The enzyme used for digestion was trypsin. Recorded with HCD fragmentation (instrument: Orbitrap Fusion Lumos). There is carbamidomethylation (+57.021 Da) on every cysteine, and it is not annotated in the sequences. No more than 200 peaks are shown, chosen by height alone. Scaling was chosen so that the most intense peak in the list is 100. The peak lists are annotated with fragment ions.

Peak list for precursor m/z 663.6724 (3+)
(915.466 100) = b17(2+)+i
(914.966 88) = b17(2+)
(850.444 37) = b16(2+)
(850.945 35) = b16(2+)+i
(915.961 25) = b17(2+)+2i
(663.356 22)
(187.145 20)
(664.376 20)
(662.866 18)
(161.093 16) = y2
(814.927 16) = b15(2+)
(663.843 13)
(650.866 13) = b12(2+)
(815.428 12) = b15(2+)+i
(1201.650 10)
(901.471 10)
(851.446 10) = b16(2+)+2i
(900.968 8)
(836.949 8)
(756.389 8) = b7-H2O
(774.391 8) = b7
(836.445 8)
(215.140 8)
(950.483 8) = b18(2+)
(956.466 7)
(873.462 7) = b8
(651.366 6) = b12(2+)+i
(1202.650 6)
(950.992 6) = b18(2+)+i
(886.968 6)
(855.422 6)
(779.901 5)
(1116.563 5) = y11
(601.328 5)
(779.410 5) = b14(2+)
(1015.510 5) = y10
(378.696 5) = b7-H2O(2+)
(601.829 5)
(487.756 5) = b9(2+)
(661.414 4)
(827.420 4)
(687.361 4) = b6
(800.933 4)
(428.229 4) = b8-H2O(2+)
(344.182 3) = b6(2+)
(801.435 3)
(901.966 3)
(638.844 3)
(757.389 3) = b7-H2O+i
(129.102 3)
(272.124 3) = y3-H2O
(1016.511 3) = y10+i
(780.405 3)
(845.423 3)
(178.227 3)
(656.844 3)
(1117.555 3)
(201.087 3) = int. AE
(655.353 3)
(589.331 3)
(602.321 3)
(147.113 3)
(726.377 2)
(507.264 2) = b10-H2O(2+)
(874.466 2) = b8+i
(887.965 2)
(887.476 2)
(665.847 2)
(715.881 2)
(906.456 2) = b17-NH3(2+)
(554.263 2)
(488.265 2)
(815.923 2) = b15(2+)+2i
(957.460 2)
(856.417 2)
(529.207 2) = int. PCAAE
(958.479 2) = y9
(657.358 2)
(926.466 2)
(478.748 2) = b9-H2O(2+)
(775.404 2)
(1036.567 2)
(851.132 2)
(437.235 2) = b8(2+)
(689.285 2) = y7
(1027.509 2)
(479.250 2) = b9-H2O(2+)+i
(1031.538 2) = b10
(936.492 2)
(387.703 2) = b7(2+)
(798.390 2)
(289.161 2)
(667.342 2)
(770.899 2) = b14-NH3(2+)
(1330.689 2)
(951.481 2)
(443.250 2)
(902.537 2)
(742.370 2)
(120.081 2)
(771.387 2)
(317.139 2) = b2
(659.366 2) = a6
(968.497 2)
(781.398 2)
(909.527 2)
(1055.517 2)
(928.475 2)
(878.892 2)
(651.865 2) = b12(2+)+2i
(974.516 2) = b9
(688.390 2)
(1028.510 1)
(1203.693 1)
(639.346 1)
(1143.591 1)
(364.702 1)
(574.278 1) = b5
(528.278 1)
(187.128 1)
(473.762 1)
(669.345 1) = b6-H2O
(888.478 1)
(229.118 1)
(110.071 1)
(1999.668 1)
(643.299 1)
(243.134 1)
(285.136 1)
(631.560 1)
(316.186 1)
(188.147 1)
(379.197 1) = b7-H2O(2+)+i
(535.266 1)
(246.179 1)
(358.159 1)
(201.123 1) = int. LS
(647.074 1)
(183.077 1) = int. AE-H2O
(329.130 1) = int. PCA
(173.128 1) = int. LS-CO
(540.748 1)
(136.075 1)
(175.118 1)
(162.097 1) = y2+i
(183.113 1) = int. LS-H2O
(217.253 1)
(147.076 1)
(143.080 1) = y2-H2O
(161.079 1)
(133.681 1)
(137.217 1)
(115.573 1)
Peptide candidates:
#1 CRGLSISVTGIRPCAAEAA, 0.99
Mods: only the fixed ones | Elemental formula: C81H141N27O27S2 | Calculated monoisotopic mass: 1987.9932 Da | Precursor mass error: +1.1 ppm | Bond coverage: 13 of 18 | Measured neutral mass: 1987.995 Da | Order not fixed by the main ion series: C1-R2, G3-S5, I11-R12, P13-C14
Likely interfering peptide: TITLEVEPSDTIENVKAK, 3+, precursor 663.03. Ions: y1 147.113, b2 215.140, b3 316.186, y8 902.537, y11 1201.650, y12 1330.689